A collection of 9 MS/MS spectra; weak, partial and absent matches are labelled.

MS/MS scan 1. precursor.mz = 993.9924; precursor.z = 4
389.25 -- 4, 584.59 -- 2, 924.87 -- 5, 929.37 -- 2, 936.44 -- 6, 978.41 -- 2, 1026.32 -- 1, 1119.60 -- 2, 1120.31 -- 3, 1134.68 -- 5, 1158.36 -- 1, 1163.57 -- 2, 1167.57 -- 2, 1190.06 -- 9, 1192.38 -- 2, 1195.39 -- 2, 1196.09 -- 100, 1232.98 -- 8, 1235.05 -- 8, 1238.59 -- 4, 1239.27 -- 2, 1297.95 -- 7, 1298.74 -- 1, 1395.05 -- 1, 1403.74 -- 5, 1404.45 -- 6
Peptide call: M[Oxidation]LQPSPVERIPDGPTTPEVAYQMVKDETFAQTQPR
Chance of being right: 85%
Not ruled out: n/a
Precursor error: +0.2 ppm; Precursor neutral mass: 3971.940 Da
Peak annotations: 1196.09 (y32 3+), 1190.06 (y32-NH3 3+ or y32-H2O 3+), 1297.95 (y23 2+), 936.44 (y25 3+), 1403.74 (y25 2+), 1238.59 (y33 3+), 389.25 (b3), 1192.38 (y10), 1167.57 (b10)

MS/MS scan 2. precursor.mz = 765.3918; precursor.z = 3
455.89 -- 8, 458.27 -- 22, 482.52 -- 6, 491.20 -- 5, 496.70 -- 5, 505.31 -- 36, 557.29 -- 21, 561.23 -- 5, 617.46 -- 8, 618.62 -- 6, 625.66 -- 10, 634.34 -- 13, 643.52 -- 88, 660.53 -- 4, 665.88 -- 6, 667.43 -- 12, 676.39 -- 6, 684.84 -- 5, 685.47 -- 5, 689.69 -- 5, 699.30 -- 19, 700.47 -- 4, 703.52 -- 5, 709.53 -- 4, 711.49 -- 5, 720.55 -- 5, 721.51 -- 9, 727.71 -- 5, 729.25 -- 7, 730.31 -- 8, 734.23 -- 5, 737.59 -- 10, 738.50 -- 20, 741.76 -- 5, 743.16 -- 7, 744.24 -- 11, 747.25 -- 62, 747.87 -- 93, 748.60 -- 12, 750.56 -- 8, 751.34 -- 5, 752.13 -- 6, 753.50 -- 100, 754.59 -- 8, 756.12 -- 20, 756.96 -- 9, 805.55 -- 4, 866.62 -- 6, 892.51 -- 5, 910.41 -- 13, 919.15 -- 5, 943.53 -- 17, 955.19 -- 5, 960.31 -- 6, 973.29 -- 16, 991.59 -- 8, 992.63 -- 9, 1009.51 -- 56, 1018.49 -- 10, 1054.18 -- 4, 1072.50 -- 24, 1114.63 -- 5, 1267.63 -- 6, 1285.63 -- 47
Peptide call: QQNVNTPAGVPGSTPVWWDIK
Chance of being right: 90%
Not ruled out: n/a
Precursor error: +1.9 ppm; Precursor neutral mass: 2293.154 Da
Peak annotations: 747.87 (y14-H2O 2+), 643.52 (y11 2+), 747.25 (y5), 1009.51 (b10), 1285.63 (y11), 505.31 (b10 2+), 943.53 (y7), 910.41 (b9), 634.34 (y11-H2O 2+), 667.43 (b14-H2O 2+ or b6-H2O), 625.66 (b13 2+), 721.51 (y13 2+), 730.31 (y5-NH3), 676.39 (b14 2+), 1267.63 (y11-H2O), 1114.63 (y9-NH3), 561.23 (y4), 892.51 (b9-H2O), 805.55 (y15 2+)

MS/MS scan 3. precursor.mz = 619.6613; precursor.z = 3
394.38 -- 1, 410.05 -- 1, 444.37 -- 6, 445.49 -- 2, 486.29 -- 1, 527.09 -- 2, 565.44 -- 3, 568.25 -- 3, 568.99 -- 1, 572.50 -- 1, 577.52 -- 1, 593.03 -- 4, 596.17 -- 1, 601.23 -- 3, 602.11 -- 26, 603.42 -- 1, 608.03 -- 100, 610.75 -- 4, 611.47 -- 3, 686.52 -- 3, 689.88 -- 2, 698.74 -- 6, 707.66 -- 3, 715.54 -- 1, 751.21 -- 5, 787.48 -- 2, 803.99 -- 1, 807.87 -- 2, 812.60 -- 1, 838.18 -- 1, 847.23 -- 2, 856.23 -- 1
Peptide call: ENIAKPTTGGTTNQPLSK
Chance of being right: 99%
Not ruled out: n/a
Precursor error: -1.0 ppm; From protein: Flotillin-like protein FloA (floA, Q89Z22); Location: 316-333; Precursor neutral mass: 1855.962 Da
Peak annotations: 444.37 (y4), 751.21 (y15 2+), 707.66 (b14 2+), 686.52 (y6), 787.48 (y7), 445.49 (y4 M+1)

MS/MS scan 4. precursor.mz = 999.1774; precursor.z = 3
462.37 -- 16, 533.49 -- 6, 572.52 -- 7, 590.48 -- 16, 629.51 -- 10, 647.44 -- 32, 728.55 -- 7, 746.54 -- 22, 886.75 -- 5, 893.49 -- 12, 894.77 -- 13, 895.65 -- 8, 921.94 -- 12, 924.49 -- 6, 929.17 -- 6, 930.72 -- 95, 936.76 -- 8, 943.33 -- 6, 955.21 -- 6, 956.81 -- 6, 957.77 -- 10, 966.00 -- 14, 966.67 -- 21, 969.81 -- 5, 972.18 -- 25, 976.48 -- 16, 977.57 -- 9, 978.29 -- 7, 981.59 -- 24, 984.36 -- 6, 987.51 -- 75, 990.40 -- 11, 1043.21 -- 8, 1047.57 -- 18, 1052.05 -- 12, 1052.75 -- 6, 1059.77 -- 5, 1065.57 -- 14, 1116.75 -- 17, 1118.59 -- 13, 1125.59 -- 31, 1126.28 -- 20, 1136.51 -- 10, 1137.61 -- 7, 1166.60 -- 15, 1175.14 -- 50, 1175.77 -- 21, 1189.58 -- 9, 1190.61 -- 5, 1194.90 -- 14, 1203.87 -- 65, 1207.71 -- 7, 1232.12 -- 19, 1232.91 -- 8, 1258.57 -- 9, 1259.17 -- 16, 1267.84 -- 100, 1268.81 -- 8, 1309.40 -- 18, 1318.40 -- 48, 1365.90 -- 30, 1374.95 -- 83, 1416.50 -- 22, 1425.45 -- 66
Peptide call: GMPVTNFISEEKLNEVAAATM[Oxidation]VGGATLTK
Chance of being right: 90%
Not ruled out: n/a
Precursor error: +2.1 ppm; From protein: Malate dehydrogenase (mdh, Q8A0W0); Location: 192-220; Precursor neutral mass: 2994.510 Da
Peak annotations: 1267.84 (b25 2+), 930.72 (b17 2+), 1374.95 (b27 2+), 1425.45 (b28 2+), 1203.87 (b23 2+), 1175.14 (b22 2+), 1318.40 (b26 2+), 647.44 (y7), 1125.59 (b21 2+ or y22 2+), 1365.90 (b27-H2O 2+), 746.54 (y8), 1416.50 (b28-H2O 2+), 1232.12 (b24 2+), 1047.57 (y11-H2O), 1309.40 (b26-H2O 2+), 590.48 (y6), 462.37 (y4), 1194.90 (b23-H2O 2+), 1065.57 (y11), 966.00 (b18 2+), 1118.59 (y12-H2O), 893.49 (y9), 1052.05 (b20 2+), 629.51 (y7-H2O), 1136.51 (y12), 936.76 (y27 3+), 1043.21 (b20-H2O 2+), 1207.71 (y13), 1137.61 (y12 M+1), 728.55 (y8-H2O)

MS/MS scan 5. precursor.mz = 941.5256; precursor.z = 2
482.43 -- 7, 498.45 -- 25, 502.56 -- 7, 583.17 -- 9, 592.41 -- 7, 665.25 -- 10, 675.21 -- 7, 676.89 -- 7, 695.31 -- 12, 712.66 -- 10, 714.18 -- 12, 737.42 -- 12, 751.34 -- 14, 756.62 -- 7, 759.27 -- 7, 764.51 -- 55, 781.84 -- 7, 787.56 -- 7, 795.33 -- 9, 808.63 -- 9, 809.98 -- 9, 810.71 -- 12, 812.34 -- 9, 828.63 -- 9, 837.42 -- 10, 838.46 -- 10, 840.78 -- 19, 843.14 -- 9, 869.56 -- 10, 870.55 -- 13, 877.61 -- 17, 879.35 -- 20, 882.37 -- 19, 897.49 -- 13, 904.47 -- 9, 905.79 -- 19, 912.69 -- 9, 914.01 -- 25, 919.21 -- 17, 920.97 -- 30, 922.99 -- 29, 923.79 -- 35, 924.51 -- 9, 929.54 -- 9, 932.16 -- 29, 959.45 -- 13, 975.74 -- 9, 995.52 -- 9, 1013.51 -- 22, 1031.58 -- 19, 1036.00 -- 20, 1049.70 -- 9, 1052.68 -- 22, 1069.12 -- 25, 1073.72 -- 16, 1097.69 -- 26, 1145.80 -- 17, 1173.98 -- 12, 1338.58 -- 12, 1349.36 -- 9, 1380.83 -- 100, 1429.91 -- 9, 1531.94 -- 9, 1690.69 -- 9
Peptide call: LAGLFPDAEVVNGTPLIR
Chance of being right: 90%
Not ruled out: n/a
Precursor error: +0.3 ppm; Precursor neutral mass: 1881.037 Da
Peak annotations: 1380.83 (y13), 764.51 (y14 2+), 1097.69 (y10), 498.45 (y4), 1013.51 (b10), 869.56 (y8), 995.52 (b10-H2O), 502.56 (b5)

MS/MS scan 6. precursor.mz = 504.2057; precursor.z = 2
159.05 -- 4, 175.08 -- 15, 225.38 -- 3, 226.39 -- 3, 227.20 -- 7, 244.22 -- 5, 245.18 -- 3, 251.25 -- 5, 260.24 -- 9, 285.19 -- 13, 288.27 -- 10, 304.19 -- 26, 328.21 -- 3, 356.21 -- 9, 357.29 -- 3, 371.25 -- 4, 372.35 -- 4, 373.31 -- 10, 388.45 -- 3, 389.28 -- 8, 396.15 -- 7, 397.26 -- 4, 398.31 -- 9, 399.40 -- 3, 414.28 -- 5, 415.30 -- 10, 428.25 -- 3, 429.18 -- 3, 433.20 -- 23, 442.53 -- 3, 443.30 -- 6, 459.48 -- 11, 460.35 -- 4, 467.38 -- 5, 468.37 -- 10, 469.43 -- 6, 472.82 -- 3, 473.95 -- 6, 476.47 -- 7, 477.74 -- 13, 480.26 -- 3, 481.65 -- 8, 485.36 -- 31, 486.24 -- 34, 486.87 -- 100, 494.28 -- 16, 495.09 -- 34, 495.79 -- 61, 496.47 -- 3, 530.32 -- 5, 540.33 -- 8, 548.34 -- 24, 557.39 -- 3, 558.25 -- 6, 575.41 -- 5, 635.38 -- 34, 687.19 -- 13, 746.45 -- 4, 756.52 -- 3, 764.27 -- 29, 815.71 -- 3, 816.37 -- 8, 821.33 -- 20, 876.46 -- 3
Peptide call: WGESDEER
Chance of being right: 99%
Not ruled out: n/a
Precursor error: -2.3 ppm; From protein: Thioredoxin reductase (trxB, A0A1H7LUK8); Location: 224-231; Precursor neutral mass: 1006.397 Da
Peak annotations: 635.38 (y5), 495.09 (p-H2O 2+), 764.27 (y6), 304.19 (y2), 548.34 (y4), 433.20 (y3), 821.33 (y7), 175.08 (y1), 373.31 (b3), 415.30 (y3-H2O), 244.22 (b2), 530.32 (y4-H2O), 575.41 (b5), 746.45 (y6-H2O)

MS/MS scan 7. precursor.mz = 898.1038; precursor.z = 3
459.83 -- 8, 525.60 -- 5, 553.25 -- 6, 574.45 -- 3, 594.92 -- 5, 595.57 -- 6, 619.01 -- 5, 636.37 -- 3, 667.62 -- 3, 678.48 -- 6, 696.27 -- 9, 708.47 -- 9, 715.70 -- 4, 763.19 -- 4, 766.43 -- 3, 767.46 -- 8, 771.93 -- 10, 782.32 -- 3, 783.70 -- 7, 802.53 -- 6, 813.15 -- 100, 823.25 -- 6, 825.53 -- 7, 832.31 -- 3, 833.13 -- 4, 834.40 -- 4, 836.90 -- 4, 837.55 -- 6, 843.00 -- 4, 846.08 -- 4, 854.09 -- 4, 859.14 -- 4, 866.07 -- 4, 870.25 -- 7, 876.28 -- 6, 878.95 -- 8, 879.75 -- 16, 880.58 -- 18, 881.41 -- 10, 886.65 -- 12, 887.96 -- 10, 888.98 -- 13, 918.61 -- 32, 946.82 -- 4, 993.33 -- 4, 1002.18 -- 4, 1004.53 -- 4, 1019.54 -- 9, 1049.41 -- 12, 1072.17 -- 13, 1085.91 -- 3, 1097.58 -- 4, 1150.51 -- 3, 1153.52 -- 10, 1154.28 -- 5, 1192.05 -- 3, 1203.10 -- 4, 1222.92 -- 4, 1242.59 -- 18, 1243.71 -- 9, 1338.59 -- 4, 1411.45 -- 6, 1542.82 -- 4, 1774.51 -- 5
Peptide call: VGIVYSYSNIEADMMTPLLNNGYK
Chance of being right: 90%
Not ruled out: n/a
Precursor error: -1.1 ppm; Precursor neutral mass: 2691.290 Da
Peak annotations: 918.61 (y8), 1072.17 (y19-H2O 2+), 1049.41 (b19 2+), 1153.52 (y20-H2O 2+), 887.96 (b16 2+), 771.93 (b14 2+), 1019.54 (y9), 708.47 (y6), 459.83 (y8 2+), 878.95 (b16-H2O 2+), 837.55 (b15 2+), 1097.58 (b20-H2O 2+), 993.33 (b18 2+), 1542.82 (b14), 1150.51 (y10), 1192.05 (b22 2+), 782.32 (b7)

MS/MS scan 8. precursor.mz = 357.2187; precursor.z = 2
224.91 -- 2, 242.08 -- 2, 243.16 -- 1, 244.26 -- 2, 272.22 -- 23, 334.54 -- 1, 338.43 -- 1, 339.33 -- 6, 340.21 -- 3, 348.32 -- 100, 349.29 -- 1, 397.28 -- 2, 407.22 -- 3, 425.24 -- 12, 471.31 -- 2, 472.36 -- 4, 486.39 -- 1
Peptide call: NKAGVPK
Chance of being right: 75%
Not ruled out: n/a
Precursor neutral mass: 712.423 Da
Peak annotations: 348.32 (p-H2O 2+), 471.31 (y5), 244.26 (y2)

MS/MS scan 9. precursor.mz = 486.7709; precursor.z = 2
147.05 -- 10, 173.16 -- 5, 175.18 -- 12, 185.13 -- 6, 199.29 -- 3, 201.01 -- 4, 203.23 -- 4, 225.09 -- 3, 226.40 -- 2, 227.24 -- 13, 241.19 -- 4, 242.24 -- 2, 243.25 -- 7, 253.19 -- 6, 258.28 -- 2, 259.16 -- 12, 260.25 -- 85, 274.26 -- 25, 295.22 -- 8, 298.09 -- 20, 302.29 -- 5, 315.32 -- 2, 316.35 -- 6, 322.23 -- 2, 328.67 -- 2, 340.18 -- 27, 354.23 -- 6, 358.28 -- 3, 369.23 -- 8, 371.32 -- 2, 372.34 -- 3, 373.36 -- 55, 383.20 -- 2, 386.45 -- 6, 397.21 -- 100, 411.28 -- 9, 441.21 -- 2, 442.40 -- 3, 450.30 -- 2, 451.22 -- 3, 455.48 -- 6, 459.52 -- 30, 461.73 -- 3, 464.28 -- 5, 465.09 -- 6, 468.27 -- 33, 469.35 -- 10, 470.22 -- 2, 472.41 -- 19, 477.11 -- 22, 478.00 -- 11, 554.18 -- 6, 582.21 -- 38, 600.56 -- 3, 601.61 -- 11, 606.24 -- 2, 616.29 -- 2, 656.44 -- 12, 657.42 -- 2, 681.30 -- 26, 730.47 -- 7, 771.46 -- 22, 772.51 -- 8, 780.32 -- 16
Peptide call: ELEEVVVR
Chance of being right: 99%
Not ruled out: n/a
Precursor error: -1.6 ppm; Precursor neutral mass: 971.527 Da
Peak annotations: 373.36 (y3), 274.26 (y2), 472.41 (y4), 175.18 (y1), 730.47 (y6), 243.25 (b2), 354.23 (b3-H2O), 372.34 (b3)

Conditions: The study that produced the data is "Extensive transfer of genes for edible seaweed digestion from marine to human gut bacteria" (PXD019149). The origin of the sample is Bacteroides thetaiotaomicron. Cells harvested in mid-exponential phase; soluble proteome by sonication, then SDS-PAGE with 10 gel slices and trypsin digestion; nano-UPLC C18 reversed-phase on LTQ-Orbitrap. Enzymatic digestion was performed using trypsin. Acquisition was done on LTQ Orbitrap Classic. Fragment masses are of low resolution, good to about 0.5 m/z.